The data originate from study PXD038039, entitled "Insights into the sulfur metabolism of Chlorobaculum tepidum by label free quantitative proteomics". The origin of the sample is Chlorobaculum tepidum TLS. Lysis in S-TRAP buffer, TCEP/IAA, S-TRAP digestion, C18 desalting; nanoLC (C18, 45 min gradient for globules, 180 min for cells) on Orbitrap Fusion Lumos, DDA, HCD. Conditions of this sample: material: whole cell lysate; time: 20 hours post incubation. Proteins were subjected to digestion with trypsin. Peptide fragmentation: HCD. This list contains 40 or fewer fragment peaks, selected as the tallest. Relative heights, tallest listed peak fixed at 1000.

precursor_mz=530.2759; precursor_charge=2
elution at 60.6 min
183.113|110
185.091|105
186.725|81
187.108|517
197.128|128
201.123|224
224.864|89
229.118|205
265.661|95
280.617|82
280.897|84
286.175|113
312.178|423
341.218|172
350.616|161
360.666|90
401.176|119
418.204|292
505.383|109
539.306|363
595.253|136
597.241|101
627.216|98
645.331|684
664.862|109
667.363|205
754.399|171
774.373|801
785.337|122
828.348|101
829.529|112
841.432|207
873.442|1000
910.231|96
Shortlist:
#1 SVVENLQDR	0.99
PTMs: none | Intensity explained: 53% | Source protein: Transcriptional regulator, ArsR family (CT0646, Q8KEP0) | Species: Chlorobaculum tepidum | Residues the ladder does not order: S1-V2, N5-L6, Q7-R9
Annotation: 187.108 b2; 201.123 VE-CO internal; 229.118 VE internal; 286.175 b3; 401.176 y3-NH3; 418.204 y3; 645.331 y5; 774.373 y6; 873.442 y7